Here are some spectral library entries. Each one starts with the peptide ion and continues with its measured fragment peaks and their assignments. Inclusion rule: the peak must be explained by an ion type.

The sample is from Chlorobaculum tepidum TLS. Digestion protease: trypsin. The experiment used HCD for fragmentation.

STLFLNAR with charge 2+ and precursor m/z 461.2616
* 186.087:0.03 = int(NA)
* 187.144:0.08 = int(TL-CO)
* 189.087:0.17 = b2
* 197.128:0.03 = int(TL-H2O)
* 215.139:0.04 = int(TL)
* 228.134:0.03 = int(LN)
* 229.130:0.04 = y2-NH3
* 233.165:0.16 = int(LF-CO)
* 246.156:0.04 = y2
* 261.160:0.10 = int(LF)
* 284.161:0.20 = b3-H2O
* 299.172:0.02 = int(LNA)
* 302.172:0.03 = b3
* 343.172:0.08 = y3-NH3
* 360.199:0.19 = y3
* 375.203:0.04 = int(FLN)
* 446.240:0.02 = int(FLNA)
* 456.257:0.04 = y4-NH3
* 473.283:0.62 = y4
* 603.326:0.04 = y5-NH3
* 620.352:1.00 = y5
* 716.403:0.02 = y6-NH3
* 733.436:0.60 = y6
* 834.482:0.02 = y7
Posterior probability: 0.99

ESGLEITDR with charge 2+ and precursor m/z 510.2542
* 189.087:0.13 = a2
* 199.071:0.12 = b2-H2O
* 215.139:0.06 = int(IT)
* 217.081:0.07 = b2
* 243.134:0.09 = int(LE)
* 274.103:0.06 = b3
* 290.145:0.06 = y2
* 300.156:0.05 = int(GLE)
* 369.178:0.11 = b4-H2O
* 374.165:0.06 = y3-NH3
* 391.194:0.49 = y3
* 504.278:0.74 = y4
* 615.310:0.27 = y5-H2O
* 633.321:1.00 = y5
* 746.404:0.11 = y6
* 803.425:0.36 = y7
* 890.459:0.11 = y8
Posterior probability: 0.99